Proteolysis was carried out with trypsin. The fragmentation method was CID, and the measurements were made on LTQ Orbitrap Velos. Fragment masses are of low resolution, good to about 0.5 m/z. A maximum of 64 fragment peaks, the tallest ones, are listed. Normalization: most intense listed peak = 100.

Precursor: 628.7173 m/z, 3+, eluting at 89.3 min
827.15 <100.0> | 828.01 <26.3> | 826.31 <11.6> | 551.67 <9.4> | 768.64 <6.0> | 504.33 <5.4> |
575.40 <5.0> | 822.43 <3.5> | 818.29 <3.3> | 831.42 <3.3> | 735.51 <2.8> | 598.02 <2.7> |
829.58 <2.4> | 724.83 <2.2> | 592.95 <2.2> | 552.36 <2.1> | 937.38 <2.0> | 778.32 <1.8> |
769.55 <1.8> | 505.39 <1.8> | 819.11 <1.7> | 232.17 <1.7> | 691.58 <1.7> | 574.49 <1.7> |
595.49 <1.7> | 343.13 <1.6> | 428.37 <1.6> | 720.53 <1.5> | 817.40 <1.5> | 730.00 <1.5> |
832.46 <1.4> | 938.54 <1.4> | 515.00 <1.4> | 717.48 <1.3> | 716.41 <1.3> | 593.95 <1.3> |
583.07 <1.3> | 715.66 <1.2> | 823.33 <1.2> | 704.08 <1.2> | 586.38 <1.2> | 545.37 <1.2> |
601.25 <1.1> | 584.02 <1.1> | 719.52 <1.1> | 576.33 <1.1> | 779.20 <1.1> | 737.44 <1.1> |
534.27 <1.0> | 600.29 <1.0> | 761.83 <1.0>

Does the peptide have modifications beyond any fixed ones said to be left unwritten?
Yep: a SILAC label on K2, a SILAC label on K5, carbamidomethylation on C11 and a heavy SILAC label on R16.

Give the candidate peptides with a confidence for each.
  VK[Label:2H(4)]PPK[Label:2H(4)]YLLDSC[Carbamidomethyl]APLLR[Label:13C(6)] (confidence 99%)

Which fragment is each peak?
y14(2+) (827.15), y14(3+) (551.67), y4 (504.33), y5 (575.40), y7 (822.43), y6 (735.51), y4+i (505.39), y7+i (823.33), y5+i (576.33)

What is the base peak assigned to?
m/z 827.15 is due to y14(2+), that is, the last 14 residues (PPKYLLDSCAPLLR), charge 2+.